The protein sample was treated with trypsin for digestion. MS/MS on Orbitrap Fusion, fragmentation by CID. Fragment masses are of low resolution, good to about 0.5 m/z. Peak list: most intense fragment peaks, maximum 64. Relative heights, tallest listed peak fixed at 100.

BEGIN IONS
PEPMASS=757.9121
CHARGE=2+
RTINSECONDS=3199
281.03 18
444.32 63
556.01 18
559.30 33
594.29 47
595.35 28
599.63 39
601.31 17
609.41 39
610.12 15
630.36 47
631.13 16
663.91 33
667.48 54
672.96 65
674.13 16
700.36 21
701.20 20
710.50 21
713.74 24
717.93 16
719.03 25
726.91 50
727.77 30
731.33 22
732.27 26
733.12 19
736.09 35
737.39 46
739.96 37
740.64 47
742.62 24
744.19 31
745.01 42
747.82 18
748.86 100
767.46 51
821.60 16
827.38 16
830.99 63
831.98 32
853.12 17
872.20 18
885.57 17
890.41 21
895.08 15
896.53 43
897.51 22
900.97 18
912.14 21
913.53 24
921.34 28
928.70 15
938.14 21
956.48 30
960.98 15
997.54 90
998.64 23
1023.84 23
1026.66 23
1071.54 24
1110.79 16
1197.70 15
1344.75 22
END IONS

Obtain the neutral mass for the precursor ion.
Neutral mass = 2 × (m/z − 1.00728) = 1513.810 Da.

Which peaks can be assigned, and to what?
444.32,y4
559.30,y5
630.36,y6
767.46,y7
896.53,y8
997.54,y9
1197.70,y11
599.63,y11++
1344.75,y12
672.96,y12++
885.57,b8
956.48,b9
1071.54,b10
601.31,b6-H2O
748.86,parent-H2O++
897.51,y8 M+1
998.64,y9 M+1

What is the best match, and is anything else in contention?
- AVFSLTEHADGLVR (confident)

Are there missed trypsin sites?
The peptide contains none.

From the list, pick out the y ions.
y4, y5, y6, y7, y8, y9, y11 and y12.

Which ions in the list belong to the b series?
b8, b9 and b10.